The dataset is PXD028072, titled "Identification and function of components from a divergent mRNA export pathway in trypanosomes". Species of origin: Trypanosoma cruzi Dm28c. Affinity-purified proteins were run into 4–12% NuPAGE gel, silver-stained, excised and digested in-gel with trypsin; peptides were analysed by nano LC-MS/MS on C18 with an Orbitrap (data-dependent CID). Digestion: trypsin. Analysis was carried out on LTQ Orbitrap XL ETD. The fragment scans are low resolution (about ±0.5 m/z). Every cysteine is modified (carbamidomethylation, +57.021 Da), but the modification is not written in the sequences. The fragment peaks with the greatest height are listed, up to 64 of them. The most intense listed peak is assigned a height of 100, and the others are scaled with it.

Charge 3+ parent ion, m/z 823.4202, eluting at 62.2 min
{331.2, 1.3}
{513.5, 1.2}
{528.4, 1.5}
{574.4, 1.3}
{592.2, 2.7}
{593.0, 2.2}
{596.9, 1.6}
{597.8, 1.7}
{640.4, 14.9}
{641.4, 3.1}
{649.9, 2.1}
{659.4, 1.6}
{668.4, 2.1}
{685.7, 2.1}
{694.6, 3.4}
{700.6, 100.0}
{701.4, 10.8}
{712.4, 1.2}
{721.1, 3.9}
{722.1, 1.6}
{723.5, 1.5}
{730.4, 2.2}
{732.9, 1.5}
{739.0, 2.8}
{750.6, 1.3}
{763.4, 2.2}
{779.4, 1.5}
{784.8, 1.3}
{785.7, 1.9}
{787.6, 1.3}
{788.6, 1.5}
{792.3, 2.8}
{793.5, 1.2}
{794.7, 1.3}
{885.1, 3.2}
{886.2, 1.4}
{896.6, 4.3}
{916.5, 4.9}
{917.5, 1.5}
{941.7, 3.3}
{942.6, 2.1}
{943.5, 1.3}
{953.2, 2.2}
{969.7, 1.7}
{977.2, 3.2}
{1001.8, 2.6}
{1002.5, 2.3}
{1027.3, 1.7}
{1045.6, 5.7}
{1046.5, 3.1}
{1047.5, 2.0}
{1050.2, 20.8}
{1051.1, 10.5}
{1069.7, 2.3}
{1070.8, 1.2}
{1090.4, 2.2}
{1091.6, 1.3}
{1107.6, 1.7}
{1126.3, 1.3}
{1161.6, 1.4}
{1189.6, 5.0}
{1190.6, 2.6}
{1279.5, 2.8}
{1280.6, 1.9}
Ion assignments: 640.4 y12++, 700.6 y19+++, 730.4 y7, 763.4 y14++, 916.5 y9, 917.5 y9 iso1, 953.2 y17++, 1001.8 y18++, 1045.6 y10, 1046.5 y10 iso1, 1050.2 y19++, 1069.7 b19++, 1090.4 b9, 1189.6 b10, 1190.6 b10 iso1, 1279.5 y12, 1280.6 y12 iso1
Interpretation: (fo)-LLDPPLHEFVPHEDAAQAELAK (0.85)
Modifications: formylation on the N-terminus
Monoisotopic mass: 2467.2383 Da
Bond coverage: 10 of 21
Source protein: pyruvate, phosphate dikinase (TCDM_00696, V5BBD4)
Position in protein: 644-665
Observed mass: 2467.239 Da
Stretches of unproven order: L1-D3, L6-E8, P11-H12, D14-A15, A16-E19, L20-K22